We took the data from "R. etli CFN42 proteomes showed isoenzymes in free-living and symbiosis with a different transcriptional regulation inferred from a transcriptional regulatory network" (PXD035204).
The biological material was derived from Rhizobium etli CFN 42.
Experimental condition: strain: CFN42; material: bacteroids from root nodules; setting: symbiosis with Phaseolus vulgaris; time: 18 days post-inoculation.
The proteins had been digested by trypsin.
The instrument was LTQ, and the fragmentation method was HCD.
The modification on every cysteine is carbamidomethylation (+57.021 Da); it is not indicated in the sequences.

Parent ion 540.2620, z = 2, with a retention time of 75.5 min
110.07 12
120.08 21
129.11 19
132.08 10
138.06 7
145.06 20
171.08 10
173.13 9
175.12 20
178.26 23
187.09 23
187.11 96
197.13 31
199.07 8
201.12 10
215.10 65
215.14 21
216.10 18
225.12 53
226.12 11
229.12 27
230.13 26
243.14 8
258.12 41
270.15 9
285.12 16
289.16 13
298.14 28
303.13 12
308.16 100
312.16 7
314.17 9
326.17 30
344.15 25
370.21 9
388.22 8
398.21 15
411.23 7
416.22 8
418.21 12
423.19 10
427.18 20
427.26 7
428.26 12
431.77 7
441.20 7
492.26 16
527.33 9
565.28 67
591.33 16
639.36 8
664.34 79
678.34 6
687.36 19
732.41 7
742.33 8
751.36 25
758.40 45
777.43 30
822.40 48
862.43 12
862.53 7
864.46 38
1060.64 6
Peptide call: AWACVAVM(ox)R, high
PTMs: oxidation on M8 | Molecular formula: C46H74N14O12S2 | Mass error: +3.9 ppm | Explained intensity: 20% | Cleavages seen: 5 of 8 | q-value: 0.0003 | Taxon: Rhizobium etli
Fragment assignments: y7 (822.40) | y7-CH4SO (758.40) | b2 (258.12) | a2 (230.13) | y6 (751.36) | y1 (175.12) | y6-CH4SO (687.36) | y4 (492.26) | y5 (591.33) | y4-CH4SO (428.26) | y5-CH4SO (527.33)